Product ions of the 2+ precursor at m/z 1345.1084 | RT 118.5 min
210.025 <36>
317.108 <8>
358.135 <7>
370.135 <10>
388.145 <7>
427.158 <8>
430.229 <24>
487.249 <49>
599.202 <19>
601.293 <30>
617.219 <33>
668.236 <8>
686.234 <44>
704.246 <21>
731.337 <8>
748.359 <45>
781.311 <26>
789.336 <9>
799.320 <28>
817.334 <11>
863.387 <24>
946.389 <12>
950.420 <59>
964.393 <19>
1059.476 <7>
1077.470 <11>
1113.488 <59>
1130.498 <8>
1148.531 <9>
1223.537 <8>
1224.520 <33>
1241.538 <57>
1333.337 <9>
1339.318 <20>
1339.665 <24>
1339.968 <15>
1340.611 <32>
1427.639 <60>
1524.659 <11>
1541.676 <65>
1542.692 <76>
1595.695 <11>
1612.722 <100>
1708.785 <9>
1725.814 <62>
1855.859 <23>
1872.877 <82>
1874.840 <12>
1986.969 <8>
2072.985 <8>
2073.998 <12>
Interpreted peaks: 430.229 [y(4)]; 487.249 [y(5)]; 601.293 [y(6)]; 748.359 [y(7)]; 863.387 [y(8)]; 950.420 [y(9)]; 1113.488 [y(10)]; 1241.538 [y(11)]; 1340.611 [y(12)]; 1427.639 [y(13)]; 1541.676 [y(14)]; 1612.722 [y(15)]; 1725.814 [y(16)]; 1872.877 [y(17)]; 2072.985 [y(19)]; 317.108 [b(4)]; 388.145 [b(5)]; 617.219 [b(8)]; 704.246 [b(9)]; 817.334 [b(10)]; 964.393 [b(11)]; 1077.470 [b(12)]; 1148.531 [b(13)]; 731.337 [y(7)-NH3]; 1223.537 [y(11)-H2O]; 1224.520 [y(11)-NH3]; 1524.659 [y(14)-NH3]; 1595.695 [y(15)-NH3]; 1708.785 [y(16)-NH3]; 1855.859 [y(17)-NH3]; 370.135 [b(5)-H2O]; 427.158 [b(6)-H2O]; 599.202 [b(8)-H2O]; 686.234 [b(9)-H2O]; 799.320 [b(10)-H2O]; 946.389 [b(11)-H2O]; 1059.476 [b(12)-H2O]; 1130.498 [b(13)-H2O]; 789.336 [a(10)]; 1542.692 [y(14) 13C]; 2073.998 [y(19) 13C]
Possible identities: {"N[+0.9840]GSGAGGDSIFLANSVQYSDFNGPGEK": 0.99}
Modifications: deamidation on N1
Error: +3.1 ppm
Protein match: Porin D (oprD, P32722)
Protein positions: 311-337
Organism: Pseudomonas aeruginosa
Residues whose order the peaks leave open: N1-G4, G6-D8, P24-K27

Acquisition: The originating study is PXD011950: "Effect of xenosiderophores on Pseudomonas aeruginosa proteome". Sample species: Pseudomonas aeruginosa PAO1. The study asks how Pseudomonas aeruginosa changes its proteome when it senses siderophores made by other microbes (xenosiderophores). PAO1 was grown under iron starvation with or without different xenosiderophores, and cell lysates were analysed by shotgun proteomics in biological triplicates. Sample conditions: strain: PAO1; material: cell lysate; medium: iron-starvation medium. enzyme=trypsin. The instrument used was Q Exactive.